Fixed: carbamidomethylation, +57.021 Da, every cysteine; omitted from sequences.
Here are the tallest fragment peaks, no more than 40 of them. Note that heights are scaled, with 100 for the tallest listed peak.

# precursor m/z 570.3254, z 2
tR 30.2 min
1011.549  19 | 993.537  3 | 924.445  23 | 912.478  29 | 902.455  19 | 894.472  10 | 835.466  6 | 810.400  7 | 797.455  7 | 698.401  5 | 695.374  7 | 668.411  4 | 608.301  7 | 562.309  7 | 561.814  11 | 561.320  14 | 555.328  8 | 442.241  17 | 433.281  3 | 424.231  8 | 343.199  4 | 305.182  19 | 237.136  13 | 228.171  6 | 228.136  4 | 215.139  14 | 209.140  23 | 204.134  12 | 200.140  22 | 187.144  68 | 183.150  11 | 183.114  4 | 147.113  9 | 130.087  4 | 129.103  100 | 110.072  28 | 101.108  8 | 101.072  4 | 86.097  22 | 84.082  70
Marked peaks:
mz,ion
84.082,immonium K-NH3
86.097,immonium L/I
101.108,a(1)
110.072,immonium H
129.103,y(1)-H2O
130.087,y(1)-NH3
147.113,y(1)
204.134,y(2)
228.171,b(2)
305.182,y(3)
343.199,b(3)
424.231,y(4)-H2O
442.241,y(4)
555.328,y(5)
561.320,precursor-H2O 2+
561.814,precursor-NH3 2+
668.411,y(6)
698.401,b(6)
797.455,y(7)
835.466,b(7)
894.472,y(8)-H2O
912.478,y(8)
993.537,b(9)
1011.549,y(9)
Candidates, best first:
1. KVDELLHTGK (firm)
Chemical formula: C50H86N14O16
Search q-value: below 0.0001
Protein match: Small ribosomal subunit protein mS39 (Ptcd3, A1Z9A8)
Taxon: Drosophila melanogaster
Observed mass: 1138.636 Da
Residues the ladder does not order: none
Likely interfering peptide: TLNDFDASKK (2+), giving b(2) 215.139, y(4) 433.281, y(6) 695.374, y(7) 810.400, y(8) 924.445

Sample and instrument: Species: Drosophila melanogaster. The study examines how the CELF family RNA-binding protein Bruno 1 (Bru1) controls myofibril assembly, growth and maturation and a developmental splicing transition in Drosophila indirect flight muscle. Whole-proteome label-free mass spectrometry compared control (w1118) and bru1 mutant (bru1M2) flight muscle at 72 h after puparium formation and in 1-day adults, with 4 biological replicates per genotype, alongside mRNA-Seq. Sample conditions: material: flight muscle. Digestion: trypsin. Data were collected with HCD fragmentation on Q Exactive HF.